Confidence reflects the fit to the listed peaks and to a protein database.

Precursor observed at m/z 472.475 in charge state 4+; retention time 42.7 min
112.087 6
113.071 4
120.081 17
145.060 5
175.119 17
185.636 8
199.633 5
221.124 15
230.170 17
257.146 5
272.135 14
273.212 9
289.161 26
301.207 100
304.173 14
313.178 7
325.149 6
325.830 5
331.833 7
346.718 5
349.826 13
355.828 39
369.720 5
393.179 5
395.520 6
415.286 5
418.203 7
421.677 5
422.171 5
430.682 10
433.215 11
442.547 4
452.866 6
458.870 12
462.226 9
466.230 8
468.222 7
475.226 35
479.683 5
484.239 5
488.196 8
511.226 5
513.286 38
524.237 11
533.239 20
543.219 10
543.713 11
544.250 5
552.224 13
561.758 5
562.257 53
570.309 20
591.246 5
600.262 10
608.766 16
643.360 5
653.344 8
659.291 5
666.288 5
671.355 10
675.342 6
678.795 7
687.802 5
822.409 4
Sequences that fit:
1. (+229.16)-APDGTLQDFLSGENR and a calcium ion in place of two protons (+37.947 Da), position not fixed by the fragments (good, 90%)
Species: Oceanidesulfovibrio marinus
Annotation: 112.087 imm. R-NH3; 120.081 imm. F; 145.060 int. SG; 175.119 y(1); 230.170 whole tag; 272.135 y(2)-NH3; 273.212 a(1); 289.161 y(2); 301.207 b(1); 418.203 y(3); 468.222 precursor-NH3 4+; 475.226 y(4); 479.683 y(8)-NH3 2+; 484.239 int. PDGTL; 488.196 y(8) 2+; 513.286 b(3); 543.219 y(9)-H2O 2+; 543.713 y(9)-NH3 2+; 544.250 y(5)-H2O; 552.224 y(9) 2+; 562.257 y(5); 570.309 b(4); 608.766 y(10) 2+; 643.360 a(5); 653.344 b(5)-H2O; 659.291 y(11) 2+; 671.355 b(5); 675.342 y(6); 678.795 y(12)-H2O 2+; 687.802 y(12) 2+; 822.409 y(7)

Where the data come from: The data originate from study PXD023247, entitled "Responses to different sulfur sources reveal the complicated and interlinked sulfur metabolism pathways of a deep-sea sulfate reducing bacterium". Species: Oceanidesulfovibrio marinus. Recorded for this sample: run type: fraction series; strain: CS1; material: cells. The peptides come from proteins digested with trypsin. Instrument: Q Exactive Plus, HCD.